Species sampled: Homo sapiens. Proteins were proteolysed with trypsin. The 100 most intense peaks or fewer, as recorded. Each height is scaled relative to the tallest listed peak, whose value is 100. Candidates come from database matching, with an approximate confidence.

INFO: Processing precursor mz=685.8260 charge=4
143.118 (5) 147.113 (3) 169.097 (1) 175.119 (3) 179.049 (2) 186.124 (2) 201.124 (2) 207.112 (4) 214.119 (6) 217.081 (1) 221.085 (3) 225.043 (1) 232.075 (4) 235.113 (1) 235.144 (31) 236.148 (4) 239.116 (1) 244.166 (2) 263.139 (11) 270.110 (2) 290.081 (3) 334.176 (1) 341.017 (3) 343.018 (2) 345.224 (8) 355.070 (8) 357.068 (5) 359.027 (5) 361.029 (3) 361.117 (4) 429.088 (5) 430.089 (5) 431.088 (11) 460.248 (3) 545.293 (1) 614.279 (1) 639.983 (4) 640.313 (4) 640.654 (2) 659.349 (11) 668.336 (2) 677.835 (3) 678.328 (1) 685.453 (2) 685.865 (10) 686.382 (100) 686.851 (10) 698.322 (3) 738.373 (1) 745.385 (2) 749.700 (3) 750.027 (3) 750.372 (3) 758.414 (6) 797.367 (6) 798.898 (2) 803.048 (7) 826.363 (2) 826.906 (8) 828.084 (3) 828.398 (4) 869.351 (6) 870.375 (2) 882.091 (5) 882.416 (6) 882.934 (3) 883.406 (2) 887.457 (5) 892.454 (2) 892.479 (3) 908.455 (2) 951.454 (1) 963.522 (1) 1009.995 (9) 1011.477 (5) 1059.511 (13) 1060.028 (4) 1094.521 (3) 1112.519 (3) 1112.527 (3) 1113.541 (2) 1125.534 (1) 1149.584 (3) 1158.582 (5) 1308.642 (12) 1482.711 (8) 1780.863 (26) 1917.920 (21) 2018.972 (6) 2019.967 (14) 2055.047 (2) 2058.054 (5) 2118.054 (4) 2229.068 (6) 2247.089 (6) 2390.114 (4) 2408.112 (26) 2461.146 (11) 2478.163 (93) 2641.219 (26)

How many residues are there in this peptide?
Peptide length = 24 residues.

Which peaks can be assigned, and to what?
y1 = 179.049, y7 = 869.351, y8 = 1011.477, y9 = 1112.519, y11 = 1308.642, y13 = 1482.711, y15(2+) = 826.906, y16 = 1780.863, y17 = 1917.920, y17(3+) = 639.983, y18 = 2018.972, y18(2+) = 1009.995, y19 = 2118.054, y19(2+) = 1059.511, y20 = 2247.089, y20(3+) = 749.700, y21(3+) = 803.048, y22 = 2478.163, y23 = 2641.219, b2 = 263.139, b3 = 334.176, y2-H2O = 290.081, y9-H2O = 1094.521, y20-H2O = 2229.068, y21-NH3 = 2390.114, y22-NH3 = 2461.146, a2 = 235.144, internal VT = 201.124, internal AC[Carbamidomethyl] = 232.075, internal TH = 239.116, internal TK[Methyl] = 244.166, internal AC[Carbamidomethyl]E = 361.117, a2+i = 236.148, y17(3+)+i = 640.313, y20(3+)+i = 750.027, y18+i = 2019.967

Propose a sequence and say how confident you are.
VYAC[Carbamidomethyl]EVTHQGLSSPVTK[Methyl]SFNRGEC[Carbamidomethyl]
Posterior probability: 90%